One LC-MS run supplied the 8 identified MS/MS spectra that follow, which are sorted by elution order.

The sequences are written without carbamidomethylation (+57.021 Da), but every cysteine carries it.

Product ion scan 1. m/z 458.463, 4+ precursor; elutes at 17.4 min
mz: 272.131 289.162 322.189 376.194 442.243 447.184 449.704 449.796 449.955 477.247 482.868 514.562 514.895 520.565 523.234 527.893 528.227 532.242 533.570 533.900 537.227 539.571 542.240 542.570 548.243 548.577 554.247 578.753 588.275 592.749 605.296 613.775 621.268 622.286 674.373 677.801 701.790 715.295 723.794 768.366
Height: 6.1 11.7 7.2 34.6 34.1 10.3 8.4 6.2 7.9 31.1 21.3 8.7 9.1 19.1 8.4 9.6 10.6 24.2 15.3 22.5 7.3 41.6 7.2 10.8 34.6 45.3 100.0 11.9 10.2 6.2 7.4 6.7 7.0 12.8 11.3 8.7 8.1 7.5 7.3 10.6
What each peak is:
289.16 y2 +NR
376.19 y3 +S
477.25 y4 +T
605.30 y5 +Q
768.37 y6 +Y
723.79 y12++
482.87 y12+++
520.57 y13+++ +I
554.25 y14+++ +T
532.24 b10++
613.78 b11++ +Y
677.80 b12++ +Q
272.13 y2-NH3
588.28 y5-NH3
715.30 y12-NH3++
523.23 b10-H2O++
Candidates, best first:
  GITISTSHVEYQTSNR + a calcium ion in place of two protons (+37.947 Da) (site open)	high

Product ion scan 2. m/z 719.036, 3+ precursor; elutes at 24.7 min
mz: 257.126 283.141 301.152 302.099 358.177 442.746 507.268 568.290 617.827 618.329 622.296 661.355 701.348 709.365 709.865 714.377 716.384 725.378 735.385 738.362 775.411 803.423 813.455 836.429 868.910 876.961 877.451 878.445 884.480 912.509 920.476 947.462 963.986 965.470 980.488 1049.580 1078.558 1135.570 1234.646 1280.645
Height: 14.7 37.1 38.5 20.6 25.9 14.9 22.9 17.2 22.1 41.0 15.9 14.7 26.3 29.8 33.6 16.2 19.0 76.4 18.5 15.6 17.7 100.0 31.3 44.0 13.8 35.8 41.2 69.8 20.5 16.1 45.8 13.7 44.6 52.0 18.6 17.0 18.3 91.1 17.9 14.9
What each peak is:
301.15 y5++
714.38 y6 +L
813.46 y7 +V
912.51 y8 +V
1049.58 y9 +H
1234.65 y11 +NA
617.83 y11++
725.38 y14++ +GGT
803.42 y16++ +GV
876.96 y17++ +F
920.48 y18++ +S
963.99 y19++ +S
716.38 y14-H2O++
618.33 y11++ isotope
Candidates, best first:
  AGVSSFGVGGTNAHVVLEEAPR with an M+1 precursor	very high
Theoretical neutral mass: 2153.0865 Da

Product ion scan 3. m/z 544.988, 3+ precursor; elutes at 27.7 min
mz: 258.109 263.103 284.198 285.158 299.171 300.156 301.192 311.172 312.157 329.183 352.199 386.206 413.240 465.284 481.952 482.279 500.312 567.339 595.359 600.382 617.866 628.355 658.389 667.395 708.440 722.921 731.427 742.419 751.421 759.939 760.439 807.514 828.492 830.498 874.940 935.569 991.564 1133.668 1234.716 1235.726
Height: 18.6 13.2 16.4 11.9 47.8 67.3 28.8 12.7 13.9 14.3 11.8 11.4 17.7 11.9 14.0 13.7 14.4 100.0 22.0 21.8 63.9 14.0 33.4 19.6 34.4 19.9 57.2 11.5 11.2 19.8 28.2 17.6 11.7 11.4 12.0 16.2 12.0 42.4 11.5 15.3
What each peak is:
595.36 y5
708.44 y6 +L
807.51 y7 +V
935.57 y8 +Q
1133.67 y10 +PT
567.34 y10++
1234.72 y11 +T
617.87 y11++
667.40 y12++ +V
731.43 y13++ +Q
759.94 y14++ +G
299.17 b3 +LGQ
658.39 y12-H2O++
722.92 y13-NH3++
751.42 y14-NH3++
285.16 int. GQV
300.16 int. TPT
311.17 int. QVT-H2O
329.18 int. QVT
352.20 int. LTH
386.21 int. GQVT
465.28 int. LTHL
760.44 y14++ isotope
1235.73 y11 isotope
Candidates, best first:
  LGQVTPTQVLTHLPK with an M+1 precursor	very high
Theoretical neutral mass: 1630.9406 Da

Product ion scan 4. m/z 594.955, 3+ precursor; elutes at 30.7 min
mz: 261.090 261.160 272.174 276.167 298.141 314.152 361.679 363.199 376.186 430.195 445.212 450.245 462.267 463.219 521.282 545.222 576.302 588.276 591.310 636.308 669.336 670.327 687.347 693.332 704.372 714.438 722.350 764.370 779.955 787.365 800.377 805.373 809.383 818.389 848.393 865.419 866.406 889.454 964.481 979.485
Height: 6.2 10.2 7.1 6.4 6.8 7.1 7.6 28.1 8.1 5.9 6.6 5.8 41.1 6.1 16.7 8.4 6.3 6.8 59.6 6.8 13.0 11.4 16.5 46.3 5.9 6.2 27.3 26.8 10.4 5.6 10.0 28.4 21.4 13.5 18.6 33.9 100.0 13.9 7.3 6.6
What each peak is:
450.25 y3 +FQR
521.28 y4 +A
636.31 y5 +D
693.33 y6 +G
764.37 y7 +A
865.42 y8 +T
964.48 y9 +V
588.28 b5
687.35 b6 +V
818.39 b7 +M
848.39 y8-NH3
669.34 b6-H2O
670.33 b6-NH3
800.38 b7-H2O
Candidates, best first:
  QNTPFVMVTAGDAFQR with an M+1 precursor	high
Theoretical neutral mass: 1780.8567 Da

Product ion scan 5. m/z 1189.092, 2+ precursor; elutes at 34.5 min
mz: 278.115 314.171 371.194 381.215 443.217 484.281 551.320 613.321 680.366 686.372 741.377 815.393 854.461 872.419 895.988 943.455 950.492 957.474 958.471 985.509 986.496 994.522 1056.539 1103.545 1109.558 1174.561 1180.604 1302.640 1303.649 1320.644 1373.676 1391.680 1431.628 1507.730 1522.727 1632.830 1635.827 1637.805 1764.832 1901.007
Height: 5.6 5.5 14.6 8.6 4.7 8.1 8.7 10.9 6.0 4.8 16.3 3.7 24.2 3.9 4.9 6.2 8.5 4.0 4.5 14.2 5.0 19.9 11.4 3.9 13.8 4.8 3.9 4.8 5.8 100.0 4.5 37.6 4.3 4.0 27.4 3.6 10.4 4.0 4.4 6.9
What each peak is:
381.22 y3 +YAK
551.32 y5 +GL
680.37 y6 +E
994.52 y10
1109.56 y11 +N[Deamidated]
1320.64 y13 +PN
1391.68 y14 +A
1522.73 y15 +M
1635.83 y16 +L
1103.55 y21++
371.19 b4
484.28 b5 +L
613.32 b6 +E
741.38 b7 +Q
854.46 b8 +L
985.51 b9 +M
1056.54 b10 +A
1302.64 y13-H2O
1373.68 y14-H2O
314.17 int. AEL
443.22 int. AELE
1303.65 y13-H2O isotope
Candidates, best first:
  AVAELEQLMAPNN[Deamidated]GGSLEGLYAK with an M+1 precursor	high
Theoretical neutral mass: 2375.1679 Da

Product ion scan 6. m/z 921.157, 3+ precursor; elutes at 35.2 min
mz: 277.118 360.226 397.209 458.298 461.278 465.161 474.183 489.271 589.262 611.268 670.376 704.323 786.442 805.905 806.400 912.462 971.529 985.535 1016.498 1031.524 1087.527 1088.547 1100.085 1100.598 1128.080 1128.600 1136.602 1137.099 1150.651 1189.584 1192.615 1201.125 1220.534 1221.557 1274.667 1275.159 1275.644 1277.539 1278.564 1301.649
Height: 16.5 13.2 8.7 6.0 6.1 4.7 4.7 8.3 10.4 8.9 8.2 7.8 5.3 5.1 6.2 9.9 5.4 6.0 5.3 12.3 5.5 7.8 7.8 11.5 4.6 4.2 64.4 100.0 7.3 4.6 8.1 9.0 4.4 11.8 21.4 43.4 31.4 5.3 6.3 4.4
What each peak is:
397.21 y3 +YSK
786.44 y6 +LYL
1016.50 y8 +DD
1087.53 y9 +A
1301.65 y11 +LT
805.91 y14++ +PPD
1031.52 y18++
1136.60 y20++ +PI
1201.13 y21++ +E
1274.67 y22++ +F
360.23 b3 +LVF
489.27 b4 +E
1150.65 b10
1128.08 y20-NH3++
1192.62 y21-NH3++
461.28 a4
806.40 y14++ isotope
1137.10 y20++ isotope
1275.16 y22++ isotope
Candidates, best first:
  LVFEPIPRPTPPDLTADDLYLYSK with an M+1 precursor	high
Theoretical neutral mass: 2759.4422 Da

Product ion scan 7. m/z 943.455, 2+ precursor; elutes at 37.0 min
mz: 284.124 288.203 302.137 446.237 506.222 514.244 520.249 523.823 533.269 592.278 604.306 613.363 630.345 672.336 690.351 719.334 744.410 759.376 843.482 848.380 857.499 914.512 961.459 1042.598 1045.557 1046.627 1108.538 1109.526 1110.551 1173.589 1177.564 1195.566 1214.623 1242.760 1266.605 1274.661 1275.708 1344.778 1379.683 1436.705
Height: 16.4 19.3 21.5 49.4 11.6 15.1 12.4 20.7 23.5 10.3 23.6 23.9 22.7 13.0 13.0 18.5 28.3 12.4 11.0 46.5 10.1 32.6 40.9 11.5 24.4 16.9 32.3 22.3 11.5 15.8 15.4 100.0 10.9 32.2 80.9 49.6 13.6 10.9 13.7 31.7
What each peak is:
446.24 y4
533.27 y5 +S
604.31 y6 +A
719.33 y7 +D
848.38 y8 +E
961.46 y9 +L
1108.54 y10 +F
1195.57 y11 +S
1266.61 y12 +A
1379.68 y13 +L
1436.71 y14 +G
302.14 b3 +VSD
506.22 b5 +FG
690.35 b7 +LA
1177.56 y11-H2O
284.12 b3-H2O
672.34 b7-H2O
759.38 b8-H2O
Candidates, best first:
  VSDFGLASFLEDASPSSR with an M+1 precursor	very high
Theoretical neutral mass: 1883.8901 Da

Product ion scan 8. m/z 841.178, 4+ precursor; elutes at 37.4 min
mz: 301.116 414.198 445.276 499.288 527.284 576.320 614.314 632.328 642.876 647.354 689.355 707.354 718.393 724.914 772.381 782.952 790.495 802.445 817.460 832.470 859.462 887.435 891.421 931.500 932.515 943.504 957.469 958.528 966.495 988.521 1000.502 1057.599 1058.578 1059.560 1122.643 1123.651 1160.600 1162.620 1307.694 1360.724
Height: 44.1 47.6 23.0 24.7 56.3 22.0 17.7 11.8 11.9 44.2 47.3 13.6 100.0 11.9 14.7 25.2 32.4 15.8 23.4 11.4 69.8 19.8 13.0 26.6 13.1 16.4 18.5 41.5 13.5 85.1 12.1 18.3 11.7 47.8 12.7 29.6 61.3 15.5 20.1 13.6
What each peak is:
445.28 y5
576.32 y6 +M
647.35 y7 +A
718.39 y8 +A
817.46 y9 +V
931.50 y10 +N
988.52 y11 +G
1059.56 y12 +A
1160.60 y13 +T
1360.72 y15 +SL
301.12 b3 +N[Deamidated]GQ
414.20 b4 +L
527.28 b5 +I
614.31 b6 +S
772.38 b8 +SA
957.47 b10 +GQ
966.50 y21-NH3++
499.29 a5
Candidates, best first:
  N[Deamidated]GQLISSAGQTQNIDTTSLASLTAGNVAAMGGLAK	high
Theoretical neutral mass: 3360.6831 Da

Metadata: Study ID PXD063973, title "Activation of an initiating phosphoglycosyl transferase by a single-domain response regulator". Species of origin: Myxococcus xanthus DK 1622. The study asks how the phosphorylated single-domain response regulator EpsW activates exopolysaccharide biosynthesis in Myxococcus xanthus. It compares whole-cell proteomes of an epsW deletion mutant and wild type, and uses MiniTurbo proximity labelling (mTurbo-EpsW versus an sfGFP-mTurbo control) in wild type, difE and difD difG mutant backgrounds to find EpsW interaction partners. Sample details: strain: DK1622 background; material: cells. For digestion, trypsin was used. The spectra come from Orbitrap Exploris 480, and fragmentation was by HCD.